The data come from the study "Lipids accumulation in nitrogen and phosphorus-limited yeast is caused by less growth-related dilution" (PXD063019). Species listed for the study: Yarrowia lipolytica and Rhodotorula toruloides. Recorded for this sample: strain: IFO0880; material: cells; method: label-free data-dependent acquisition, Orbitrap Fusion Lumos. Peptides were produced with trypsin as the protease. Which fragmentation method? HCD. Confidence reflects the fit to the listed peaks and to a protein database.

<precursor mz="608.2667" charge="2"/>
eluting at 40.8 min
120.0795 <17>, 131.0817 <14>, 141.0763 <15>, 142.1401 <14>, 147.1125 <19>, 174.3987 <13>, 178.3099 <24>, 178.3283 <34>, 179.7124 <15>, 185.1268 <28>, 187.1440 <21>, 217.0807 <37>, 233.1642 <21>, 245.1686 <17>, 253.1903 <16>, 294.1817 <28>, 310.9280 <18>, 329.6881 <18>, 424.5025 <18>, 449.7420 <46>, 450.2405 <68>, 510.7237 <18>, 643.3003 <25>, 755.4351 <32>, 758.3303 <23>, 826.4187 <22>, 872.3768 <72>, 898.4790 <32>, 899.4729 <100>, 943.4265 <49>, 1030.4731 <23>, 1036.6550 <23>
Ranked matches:
* AGGSANDDSFFK (0.99)
PTMs: none
Chemical formula: C52H74N14O20
Error: -1.3 ppm
Explained intensity: 25%
Bond coverage: 6 of 11
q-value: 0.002
Precursor neutral mass: 1214.519 Da
Specificity: one end was not made by the enzyme
Order not shown by the fragments: A1-S4, D8-F10
Annotation:
120.0795 <17> F immonium, 131.0817 <14> unknown, 141.0763 <15> unknown, 142.1401 <14> unknown, 147.1125 <19> y1, 174.3987 <13> unknown, 178.3099 <24> unknown, 178.3283 <34> unknown, 179.7124 <15> unknown, 185.1268 <28> unknown, 187.1440 <21> unknown, 217.0807 <37> unknown, 233.1642 <21> unknown, 245.1686 <17> unknown, 253.1903 <16> unknown, 294.1817 <28> y2, 310.9280 <18> unknown, 329.6881 <18> unknown, 424.5025 <18> unknown, 449.7420 <46> unknown, 450.2405 <68> unknown, 510.7237 <18> unknown, 643.3003 <25> y5, 755.4351 <32> unknown, 758.3303 <23> y6, 826.4187 <22> unknown, 872.3768 <72> y7, 898.4790 <32> unknown, 899.4729 <100> unknown, 943.4265 <49> y8, 1030.4731 <23> unknown, 1036.6550 <23> unknown